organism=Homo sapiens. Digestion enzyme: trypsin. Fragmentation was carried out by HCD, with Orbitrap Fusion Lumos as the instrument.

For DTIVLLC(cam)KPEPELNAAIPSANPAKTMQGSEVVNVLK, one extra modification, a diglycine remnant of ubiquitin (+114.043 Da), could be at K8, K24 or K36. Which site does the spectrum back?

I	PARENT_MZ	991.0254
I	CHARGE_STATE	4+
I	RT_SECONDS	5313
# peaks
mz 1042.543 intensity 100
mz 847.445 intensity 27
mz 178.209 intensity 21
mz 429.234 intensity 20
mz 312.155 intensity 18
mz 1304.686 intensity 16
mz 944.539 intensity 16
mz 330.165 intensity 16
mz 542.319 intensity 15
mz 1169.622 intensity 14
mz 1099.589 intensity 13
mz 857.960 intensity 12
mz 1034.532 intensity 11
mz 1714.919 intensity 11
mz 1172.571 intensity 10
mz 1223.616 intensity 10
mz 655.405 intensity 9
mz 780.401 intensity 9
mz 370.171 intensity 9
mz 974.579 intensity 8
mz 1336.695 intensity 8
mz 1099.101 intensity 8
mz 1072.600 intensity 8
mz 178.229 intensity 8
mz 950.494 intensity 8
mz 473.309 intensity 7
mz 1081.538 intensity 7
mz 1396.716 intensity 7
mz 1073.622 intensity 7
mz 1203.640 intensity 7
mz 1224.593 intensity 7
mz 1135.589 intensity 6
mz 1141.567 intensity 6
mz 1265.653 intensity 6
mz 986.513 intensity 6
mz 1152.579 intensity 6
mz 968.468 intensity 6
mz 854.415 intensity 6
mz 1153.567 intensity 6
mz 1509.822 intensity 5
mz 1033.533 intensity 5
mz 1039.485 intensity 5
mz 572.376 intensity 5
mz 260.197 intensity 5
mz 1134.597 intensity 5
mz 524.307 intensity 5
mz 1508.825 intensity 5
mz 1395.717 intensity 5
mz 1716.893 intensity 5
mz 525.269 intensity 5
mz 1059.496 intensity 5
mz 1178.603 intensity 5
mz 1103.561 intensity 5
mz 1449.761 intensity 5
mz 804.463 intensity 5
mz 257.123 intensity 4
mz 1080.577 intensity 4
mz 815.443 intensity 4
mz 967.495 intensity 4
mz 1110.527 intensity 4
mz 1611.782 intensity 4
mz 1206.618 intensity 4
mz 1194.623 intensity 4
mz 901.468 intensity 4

The site is K24: DTIVLLC(cam)KPEPELNAAIPSANPAK(gg)TMQGSEVVNVLK. K24, not K36, is consistent with y9 at 944.539, y10 at 1072.600 and y12 at 1304.686. On the basis of b15 2+ at 847.445, y19 2+ at 1042.543 and b10 at 1169.622, the site that fits is K24, not K8.

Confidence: firm, 99%
What each peak is: 1042.54 = y19 2+, 847.45 = b15 2+, 429.23 = b4, 312.16 = b3-H2O, 1304.69 = y12, 944.54 = y9, 330.17 = b3, 542.32 = b5, 1169.62 = b10, 857.96 = y15 2+, 1714.92 = y15, 655.41 = b6, 370.17 = int. PSAN, 1072.60 = y10, 950.49 = y17 2+, 473.31 = y4, 1396.72 = b12 isotope, 1203.64 = y11, 986.51 = parent-H2O 4+, 1033.53 = y19-H2O 2+, 572.38 = y5, 260.20 = y2, 1134.60 = y21 2+, 524.31 = b5-H2O, 1395.72 = b12, 525.27 = int. PELNA, 257.12 = int. NAA